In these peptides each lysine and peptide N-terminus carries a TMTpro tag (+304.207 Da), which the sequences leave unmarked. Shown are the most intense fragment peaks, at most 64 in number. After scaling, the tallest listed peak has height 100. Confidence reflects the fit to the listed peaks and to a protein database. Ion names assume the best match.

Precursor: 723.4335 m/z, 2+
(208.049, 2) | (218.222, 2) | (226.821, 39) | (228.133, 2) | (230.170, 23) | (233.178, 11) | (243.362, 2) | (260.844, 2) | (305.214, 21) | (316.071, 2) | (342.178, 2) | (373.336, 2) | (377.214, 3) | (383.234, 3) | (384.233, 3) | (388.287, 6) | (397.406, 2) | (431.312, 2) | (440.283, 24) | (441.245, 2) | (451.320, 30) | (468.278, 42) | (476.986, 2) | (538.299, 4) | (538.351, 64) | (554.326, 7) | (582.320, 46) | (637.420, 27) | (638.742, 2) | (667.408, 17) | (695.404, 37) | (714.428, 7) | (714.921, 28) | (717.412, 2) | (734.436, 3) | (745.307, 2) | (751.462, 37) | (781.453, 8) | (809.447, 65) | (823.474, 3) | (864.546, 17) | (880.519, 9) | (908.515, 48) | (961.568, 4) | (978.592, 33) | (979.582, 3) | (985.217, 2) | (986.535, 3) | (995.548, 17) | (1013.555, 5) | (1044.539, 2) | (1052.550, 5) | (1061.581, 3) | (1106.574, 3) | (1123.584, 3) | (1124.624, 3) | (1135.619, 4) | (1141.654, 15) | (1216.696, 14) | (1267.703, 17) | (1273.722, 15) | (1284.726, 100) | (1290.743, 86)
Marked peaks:
y1	451.32
y2	538.35
y3	637.42
y4	751.46
y5	864.55
y6	978.59
b1	468.28
b2	582.32
b3	695.40
b4	809.45
b5	908.52
b6	995.55
y4-NH3	734.44
y6-NH3	961.57
a1	440.28
a2	554.33
a3	667.41
a4	781.45
a5	880.52
parent-H2O 2+	714.43
parent-NH3 2+	714.92
int NL	228.13
int NLN	342.18
int NLNV	441.25
tag ion	305.21
Candidates: {"YNLNVSK": "99%"}
Mods: only the fixed ones; Molecular formula: C53[13C]14H110N12[15N]4O18; Calculated monoisotopic mass: 1444.8535 Da; Share of listed intensity explained: 60%; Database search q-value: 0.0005; Neutral mass: 1444.852 Da

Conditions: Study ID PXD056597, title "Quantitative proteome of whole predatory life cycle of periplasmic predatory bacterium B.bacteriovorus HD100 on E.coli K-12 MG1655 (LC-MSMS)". The sample was sourced from Bdellovibrio bacteriovorus HD100. Sample details: strain: HD100 and K-12 MG1655; material: cell pellet; genotype: wild type; medium: Ca/HEPES buffer. The sample was digested using trypsin. Measured on Orbitrap Fusion Lumos.